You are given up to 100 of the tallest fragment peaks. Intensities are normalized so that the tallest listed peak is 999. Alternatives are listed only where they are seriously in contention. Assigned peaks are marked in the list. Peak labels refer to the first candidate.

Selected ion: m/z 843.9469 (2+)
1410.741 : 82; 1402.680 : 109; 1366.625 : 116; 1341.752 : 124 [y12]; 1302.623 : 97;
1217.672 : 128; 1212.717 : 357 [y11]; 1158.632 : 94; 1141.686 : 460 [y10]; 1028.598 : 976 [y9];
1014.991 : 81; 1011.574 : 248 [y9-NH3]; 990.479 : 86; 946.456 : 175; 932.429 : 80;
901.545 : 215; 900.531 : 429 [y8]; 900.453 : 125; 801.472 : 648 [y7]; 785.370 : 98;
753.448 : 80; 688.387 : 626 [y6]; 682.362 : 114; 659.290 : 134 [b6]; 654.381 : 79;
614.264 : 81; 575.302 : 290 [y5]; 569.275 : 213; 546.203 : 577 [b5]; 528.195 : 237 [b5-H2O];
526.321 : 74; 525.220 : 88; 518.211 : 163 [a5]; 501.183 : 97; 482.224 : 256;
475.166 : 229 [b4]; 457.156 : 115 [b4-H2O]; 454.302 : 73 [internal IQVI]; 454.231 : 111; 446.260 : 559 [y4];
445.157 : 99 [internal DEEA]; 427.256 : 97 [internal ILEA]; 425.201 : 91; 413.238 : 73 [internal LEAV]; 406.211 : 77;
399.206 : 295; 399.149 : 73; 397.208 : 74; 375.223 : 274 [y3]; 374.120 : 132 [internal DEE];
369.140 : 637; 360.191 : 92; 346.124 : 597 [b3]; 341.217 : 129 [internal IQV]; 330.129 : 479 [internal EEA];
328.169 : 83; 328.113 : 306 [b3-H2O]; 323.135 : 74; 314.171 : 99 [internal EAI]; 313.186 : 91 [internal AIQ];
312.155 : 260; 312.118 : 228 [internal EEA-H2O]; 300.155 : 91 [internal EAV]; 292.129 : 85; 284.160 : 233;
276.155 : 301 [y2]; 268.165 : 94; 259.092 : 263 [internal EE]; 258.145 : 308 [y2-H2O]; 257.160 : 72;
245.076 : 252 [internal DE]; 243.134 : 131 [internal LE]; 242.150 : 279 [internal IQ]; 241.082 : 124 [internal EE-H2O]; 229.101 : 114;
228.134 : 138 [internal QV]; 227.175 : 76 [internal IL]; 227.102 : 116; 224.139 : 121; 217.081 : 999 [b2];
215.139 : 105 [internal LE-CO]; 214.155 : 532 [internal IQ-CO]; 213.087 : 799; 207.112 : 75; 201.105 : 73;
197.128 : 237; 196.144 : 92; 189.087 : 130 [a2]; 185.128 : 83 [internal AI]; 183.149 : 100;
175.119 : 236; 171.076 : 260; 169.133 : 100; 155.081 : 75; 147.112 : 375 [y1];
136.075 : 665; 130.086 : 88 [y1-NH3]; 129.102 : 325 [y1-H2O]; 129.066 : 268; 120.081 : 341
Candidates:
#1 TDEEAIQVILEAVEK (99%)
Modified residues: none
Formula: C73H123N17O28
Monoisotopic mass: 1685.8723 Da
Error: +4.1 ppm
Bond coverage: 13 of 14
Taxon: Acetivibrio thermocellus
Order not fixed by the main ion series: T1-D2

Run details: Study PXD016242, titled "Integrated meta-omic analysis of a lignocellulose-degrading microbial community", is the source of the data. Recorded for this sample: organism: SEM1b microbial consortium (Ruminiclostridium thermocellum, Coprothermobacter proteolyticus, Methanothermobacter thermautotrophicus and others); material: cells from culture; medium: spruce cellulose medium; time: 13 h. The proteins underwent trypsin digestion. For these measurements the instrument was Q Exactive and fragmentation was done by HCD.